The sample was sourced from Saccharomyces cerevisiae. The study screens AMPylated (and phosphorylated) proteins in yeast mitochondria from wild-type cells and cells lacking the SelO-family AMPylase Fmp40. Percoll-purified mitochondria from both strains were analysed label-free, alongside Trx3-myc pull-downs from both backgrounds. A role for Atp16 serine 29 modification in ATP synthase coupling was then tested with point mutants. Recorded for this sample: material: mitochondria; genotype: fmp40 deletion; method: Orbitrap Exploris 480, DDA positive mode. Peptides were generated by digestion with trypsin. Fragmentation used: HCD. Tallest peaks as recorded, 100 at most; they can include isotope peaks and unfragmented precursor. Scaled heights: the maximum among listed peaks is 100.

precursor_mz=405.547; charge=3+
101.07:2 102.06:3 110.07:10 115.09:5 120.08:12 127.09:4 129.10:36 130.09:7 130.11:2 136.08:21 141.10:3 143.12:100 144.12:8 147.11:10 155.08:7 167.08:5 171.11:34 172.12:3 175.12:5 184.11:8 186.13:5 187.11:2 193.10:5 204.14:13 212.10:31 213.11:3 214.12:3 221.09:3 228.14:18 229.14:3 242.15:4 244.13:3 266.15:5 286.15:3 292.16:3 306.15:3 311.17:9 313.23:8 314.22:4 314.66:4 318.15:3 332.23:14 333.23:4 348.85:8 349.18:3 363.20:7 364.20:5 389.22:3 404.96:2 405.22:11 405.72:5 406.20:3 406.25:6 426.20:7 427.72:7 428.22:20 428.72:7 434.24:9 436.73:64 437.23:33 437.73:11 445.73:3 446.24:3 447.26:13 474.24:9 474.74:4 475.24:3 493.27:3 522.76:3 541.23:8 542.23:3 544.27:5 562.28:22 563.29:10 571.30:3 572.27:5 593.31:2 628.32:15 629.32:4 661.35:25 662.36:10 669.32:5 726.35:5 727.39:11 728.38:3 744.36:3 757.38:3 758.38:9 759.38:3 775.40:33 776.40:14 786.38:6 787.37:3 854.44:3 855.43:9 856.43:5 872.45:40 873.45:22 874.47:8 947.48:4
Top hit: GLPGYVGHATSR
Reliability: highly likely
Modified residues: none | Formula: C53H83N17O16 | Monoisotopic mass: 1213.6204 Da | Bonds covered: 9 of 11 | From protein: [Pyruvate dehydrogenase [acetyl-transferring]]-phosphatase 2, mitochondrial (PTC6, P25646) | Taxon: Saccharomyces cerevisiae | Observed mass: 1213.619 Da | Residues whose order the peaks leave open: G1-L2, T10-S11
Marked peaks: 110.07 is immonium H, 127.09 is internal PG-CO, 136.08 is immonium Y, 143.12 is a2, 144.12 is a2 iso1, 155.08 is internal PG, 171.11 is b2, 172.12 is b2 iso1, 175.12 is y1, 193.10 is internal GY-CO, 221.09 is internal GY, 286.15 is y5++, 306.15 is y6-NH3++, 314.66 is y6++, 318.15 is internal PGY, 348.85 is y10+++, 349.18 is y10+++ iso1, 363.20 is y3, 364.20 is y7++, 434.24 is y4, 436.73 is y8-H2O++, 437.23 is y8-H2O++ iso1, 437.73 is y8-H2O++ iso2, 445.73 is y8++, 474.24 is y9++, 522.76 is y10++, 571.30 is y5, 628.32 is y6, 629.32 is y6 iso1, 727.39 is y7, 872.45 is y8-H2O, 873.45 is y8-H2O iso1, 947.48 is y9
Probable second peptide in the scan: VAGLPNVDDKGK/3 at m/z 404.89, with 147.11 is y1, 204.14 is y2, 228.14 is b3, 332.23 is y3, 447.26 is y4, 562.28 is y5, 661.35 is y6, 775.40 is y7